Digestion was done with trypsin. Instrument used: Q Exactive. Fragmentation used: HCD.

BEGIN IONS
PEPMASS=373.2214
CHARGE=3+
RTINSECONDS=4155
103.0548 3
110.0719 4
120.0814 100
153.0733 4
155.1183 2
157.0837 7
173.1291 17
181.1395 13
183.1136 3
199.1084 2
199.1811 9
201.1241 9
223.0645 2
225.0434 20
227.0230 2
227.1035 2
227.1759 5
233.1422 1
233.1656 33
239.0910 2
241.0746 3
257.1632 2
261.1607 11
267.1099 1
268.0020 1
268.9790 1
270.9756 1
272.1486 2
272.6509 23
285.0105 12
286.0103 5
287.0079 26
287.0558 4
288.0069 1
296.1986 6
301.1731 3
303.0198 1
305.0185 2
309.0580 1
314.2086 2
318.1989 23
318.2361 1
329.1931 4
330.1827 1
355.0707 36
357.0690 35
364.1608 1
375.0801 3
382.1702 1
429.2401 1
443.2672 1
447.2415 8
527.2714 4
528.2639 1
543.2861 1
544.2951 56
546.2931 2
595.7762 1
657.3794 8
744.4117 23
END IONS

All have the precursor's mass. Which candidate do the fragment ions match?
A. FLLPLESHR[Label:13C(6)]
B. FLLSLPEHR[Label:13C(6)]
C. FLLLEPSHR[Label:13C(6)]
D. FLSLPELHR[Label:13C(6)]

Chosen: B (FLLSLPEHR[Label:13C(6)]). b and y ions with a match: 4 for A, 9 for B, 4 for C and 5 for D.

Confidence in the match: 0.99
Ions assigned:
ion	m/z
F immonium	120.08
y4	544.30
a2	233.17
y2	318.20
y6	744.41
y4²⁺	272.65
int LS-CO	173.13
y1	181.14
b2	261.16
int LS	201.12
int LL-CO	199.18
y5	657.38
y3	447.24
int LLS-H2O	296.20
int LL	227.18
H immonium	110.07
y5²⁺	329.19
y4-NH3	527.27
int LS-H2O	183.11
y2-NH3	301.17
int PE-CO	199.11
int LLS	314.21
int PE	227.10
int EH	267.11
b4-H2O	443.27
int PEH	364.16